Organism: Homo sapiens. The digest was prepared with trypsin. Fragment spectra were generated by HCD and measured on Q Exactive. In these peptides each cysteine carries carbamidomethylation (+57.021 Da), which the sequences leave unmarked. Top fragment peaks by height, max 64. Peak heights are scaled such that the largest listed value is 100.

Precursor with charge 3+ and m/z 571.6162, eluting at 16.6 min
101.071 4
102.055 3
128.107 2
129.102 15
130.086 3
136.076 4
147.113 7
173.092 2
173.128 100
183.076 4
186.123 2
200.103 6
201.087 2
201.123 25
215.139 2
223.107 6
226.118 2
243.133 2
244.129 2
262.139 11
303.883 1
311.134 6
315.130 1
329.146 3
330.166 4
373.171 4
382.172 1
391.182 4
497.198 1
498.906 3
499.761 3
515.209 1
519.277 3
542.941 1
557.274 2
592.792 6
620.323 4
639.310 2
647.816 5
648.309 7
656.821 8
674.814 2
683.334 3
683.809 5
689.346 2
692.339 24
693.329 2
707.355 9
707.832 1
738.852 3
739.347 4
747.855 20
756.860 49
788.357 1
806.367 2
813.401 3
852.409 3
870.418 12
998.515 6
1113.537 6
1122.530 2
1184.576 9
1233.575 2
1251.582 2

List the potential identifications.
SLEAQADKYSTKEDK (near certain)

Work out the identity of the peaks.
- Q immonium, 101.071
- E immonium, 102.055
- y1-H2O, 129.102
- y1-NH3, 130.086
- Y immonium, 136.076
- y1, 147.113
- internal EA-CO, 173.092
- a2, 173.128
- internal EA-H2O, 183.076
- internal AQ, 200.103
- internal EA, 201.087
- b2, 201.123
- internal LE-CO, 215.139
- internal LE, 243.133
- y2-H2O, 244.129
- y2, 262.139
- internal EAQ-H2O, 311.134
- internal QAD, 315.130
- internal EAQ, 329.146
- b3, 330.166
- y3-H2O, 373.171
- y3, 391.182
- y8++, 499.761
- y4, 519.277
- y9++, 557.274
- y10++, 592.792
- y5, 620.323
- y11-H2O++, 647.816
- y11-NH3++, 648.309
- y11++, 656.821
- y12-H2O++, 683.334
- y6-H2O, 689.346
- y12++, 692.339
- y6, 707.355
- y13-H2O++, 747.855
- y13++, 756.860
- y14++, 813.401
- y7-H2O, 852.409
- y7, 870.418
- y8, 998.515
- y9, 1113.537
- y10, 1184.576

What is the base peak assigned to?
m/z 173.128 = a2; the first 2 residues (SL), charge 1+, minus CO.

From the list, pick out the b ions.
b2 and b3.